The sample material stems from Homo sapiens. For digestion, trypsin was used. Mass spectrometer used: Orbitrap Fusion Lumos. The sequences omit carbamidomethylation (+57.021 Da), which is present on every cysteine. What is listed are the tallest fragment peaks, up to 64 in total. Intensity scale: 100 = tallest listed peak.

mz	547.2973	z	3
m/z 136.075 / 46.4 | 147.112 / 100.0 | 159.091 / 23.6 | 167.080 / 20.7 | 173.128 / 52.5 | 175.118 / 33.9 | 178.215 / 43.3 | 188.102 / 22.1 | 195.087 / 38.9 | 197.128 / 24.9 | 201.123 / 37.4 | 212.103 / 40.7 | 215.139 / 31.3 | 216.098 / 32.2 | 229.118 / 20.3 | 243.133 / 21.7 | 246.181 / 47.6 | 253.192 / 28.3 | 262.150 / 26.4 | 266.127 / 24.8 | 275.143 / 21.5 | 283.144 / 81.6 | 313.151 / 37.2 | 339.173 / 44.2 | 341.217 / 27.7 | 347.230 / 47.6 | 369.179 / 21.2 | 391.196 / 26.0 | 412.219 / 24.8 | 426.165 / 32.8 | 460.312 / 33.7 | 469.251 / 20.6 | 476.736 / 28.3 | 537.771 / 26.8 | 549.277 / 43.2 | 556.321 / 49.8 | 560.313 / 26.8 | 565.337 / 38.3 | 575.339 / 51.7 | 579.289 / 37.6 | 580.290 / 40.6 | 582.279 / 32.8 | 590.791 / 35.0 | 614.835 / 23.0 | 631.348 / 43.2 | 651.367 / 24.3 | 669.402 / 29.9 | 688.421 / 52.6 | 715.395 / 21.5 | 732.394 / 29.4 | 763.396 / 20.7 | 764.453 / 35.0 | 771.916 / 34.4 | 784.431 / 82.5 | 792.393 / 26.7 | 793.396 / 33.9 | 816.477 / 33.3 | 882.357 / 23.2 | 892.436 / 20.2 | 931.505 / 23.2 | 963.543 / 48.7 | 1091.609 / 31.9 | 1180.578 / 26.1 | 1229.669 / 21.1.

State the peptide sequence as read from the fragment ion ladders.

The precursor at m/z 547.2973, charge 3+, has a neutral mass of 1638.870 Da.

y ions: C-terminus first, starting mass water plus a proton (19.018):
y1 147.112: +128.094 = K
y2 246.181: +99.069 = V
y3 347.230: +101.049 = T
y4 460.312: +113.082 = L/I
y5 575.339: +115.027 = D
y6 688.421: +113.082 = L/I
y7 816.477: +128.056 = Q
y8 963.543: +147.066 = F
y9 1091.609: +128.066 = Q
From the last y ion to the whole peptide (MH+): 548.27 = an unassigned stretch

b series, read from the N-terminus, starting from a proton (1.007):
b2 212.103: +211.096 = a gap consistent with N + P
b3 313.151: +101.048 = T
b4 412.219: +99.068 = V
b5 549.277: +137.058 = H
b ion 1180.578: +631.301 = an unassigned stretch

From these steps alone: {211.096}TVHQFQLDLTVK. I and L are not distinguished.

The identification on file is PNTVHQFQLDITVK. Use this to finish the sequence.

- PN: calculated 211.096, observed 211.096
Its calculated mass is 1638.873 Da, and the precursor gives 1638.870.

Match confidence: high
Matched peaks: 147.112 y1 +K | 246.181 y2 +V | 347.230 y3 +T | 460.312 y4 +I | 575.339 y5 +D | 688.421 y6 +L | 816.477 y7 +Q | 963.543 y8 +F | 1091.609 y9 +Q | 614.835 y10 2+ +H | 771.916 y13 2+ +NTV | 212.103 b2 +PN | 313.151 b3 +T | 412.219 b4 +V | 549.277 b5 +H | 275.143 b5 2+ | 339.173 b6 2+ +Q | 476.736 b8 2+ +FQ | 1180.578 b10 +LD | 590.791 b10 2+ | 763.396 y13-NH3 2+ | 582.279 b10-NH3 2+